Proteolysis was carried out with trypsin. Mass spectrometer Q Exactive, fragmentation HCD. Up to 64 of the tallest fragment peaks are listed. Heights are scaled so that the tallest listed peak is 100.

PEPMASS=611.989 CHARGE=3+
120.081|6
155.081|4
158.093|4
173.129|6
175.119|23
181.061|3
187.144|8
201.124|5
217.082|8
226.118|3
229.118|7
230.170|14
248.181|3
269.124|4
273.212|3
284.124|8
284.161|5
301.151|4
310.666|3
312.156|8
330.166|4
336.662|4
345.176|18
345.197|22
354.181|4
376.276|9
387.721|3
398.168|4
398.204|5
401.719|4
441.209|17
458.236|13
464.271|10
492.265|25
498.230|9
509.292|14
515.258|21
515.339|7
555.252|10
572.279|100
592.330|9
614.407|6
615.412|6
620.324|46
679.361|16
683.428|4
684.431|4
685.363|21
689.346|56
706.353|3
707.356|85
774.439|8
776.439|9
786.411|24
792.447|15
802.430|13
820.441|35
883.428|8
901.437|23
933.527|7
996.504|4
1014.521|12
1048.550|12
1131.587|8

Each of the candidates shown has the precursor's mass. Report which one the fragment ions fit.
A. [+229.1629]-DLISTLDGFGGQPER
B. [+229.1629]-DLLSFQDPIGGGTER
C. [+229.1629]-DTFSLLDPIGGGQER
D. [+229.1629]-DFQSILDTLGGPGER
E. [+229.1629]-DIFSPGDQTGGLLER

D = [+229.1629]-DFQSILDTLGGPGER. b and y ions with a match: 2 for A, 9 for B, 2 for C, 15 for D and 2 for E.

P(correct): 0.99
Ions assigned: 175.119 -> y1 +R, 458.236 -> y4 +PGE, 515.258 -> y5 +G, 572.279 -> y6 +G, 685.363 -> y7 +L, 786.411 -> y8 +T, 901.437 -> y9 +D, 1014.521 -> y10 +L, 345.197 -> b1 +[+229.1629]-D, 492.265 -> b2 +F, 620.324 -> b3 +Q, 707.356 -> b4 +S, 820.441 -> b5 +I, 933.527 -> b6 +L, 1048.550 -> b7 +D, 158.093 -> y1-NH3, 441.209 -> y4-NH3, 498.230 -> y5-NH3, 555.252 -> y6-NH3, 883.428 -> y9-H2O, 996.504 -> y10-H2O, 689.346 -> b4-H2O, 802.430 -> b5-H2O, 1131.587 -> b8-H2O, 464.271 -> a2, 592.330 -> a3, 679.361 -> a4, 792.447 -> a5, 155.081 -> int(GP), 173.129 -> int(SI-CO), 201.124 -> int(SI), 217.082 -> int(DT), 229.118 -> int(LD), 269.124 -> int(GGPG), 284.124 -> int(PGE), 312.156 -> int(LDT-H2O), 330.166 -> int(LDT), 120.081 -> F immonium, 230.170 -> tag ion